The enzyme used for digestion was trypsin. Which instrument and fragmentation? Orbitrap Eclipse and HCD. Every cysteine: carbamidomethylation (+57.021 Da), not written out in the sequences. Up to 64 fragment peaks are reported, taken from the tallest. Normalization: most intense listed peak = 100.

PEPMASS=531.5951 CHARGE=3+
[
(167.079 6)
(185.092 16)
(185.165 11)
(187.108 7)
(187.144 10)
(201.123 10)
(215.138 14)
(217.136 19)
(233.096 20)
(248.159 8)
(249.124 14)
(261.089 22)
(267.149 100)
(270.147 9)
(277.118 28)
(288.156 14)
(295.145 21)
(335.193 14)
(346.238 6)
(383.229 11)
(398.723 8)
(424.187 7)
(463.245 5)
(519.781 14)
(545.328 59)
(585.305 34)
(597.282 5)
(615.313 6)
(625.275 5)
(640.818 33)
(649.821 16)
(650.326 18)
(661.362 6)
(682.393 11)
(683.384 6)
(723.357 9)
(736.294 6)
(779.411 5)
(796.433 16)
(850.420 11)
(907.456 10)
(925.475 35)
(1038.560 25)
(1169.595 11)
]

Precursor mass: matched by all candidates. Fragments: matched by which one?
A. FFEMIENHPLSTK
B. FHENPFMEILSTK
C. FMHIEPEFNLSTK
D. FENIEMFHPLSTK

A. Matched fragment ions of the b and y series: 16 for A, 4 for B, 3 for C and 6 for D.

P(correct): 0.99
Peak assignments: int(LS) at 201.12; int(EM-CO) at 233.10; y2 at 248.16; int(FE-CO) at 249.12; int(EM) at 261.09; a2 at 267.15; int(FE) at 277.12; b2 at 295.15; y3 at 335.19; y7^2 at 398.72; b3 at 424.19; y8^2 at 463.25; y9^2 at 519.78; y5 at 545.33; y10^2 at 585.31; y11-H2O^2 at 640.82; y11^2 at 649.82; y11^2 isotope at 650.33; y6 at 682.39; y12^2 at 723.36; y7-NH3 at 779.41; y7 at 796.43; y8-H2O at 907.46; y8 at 925.48; y9 at 1038.56; y10 at 1169.60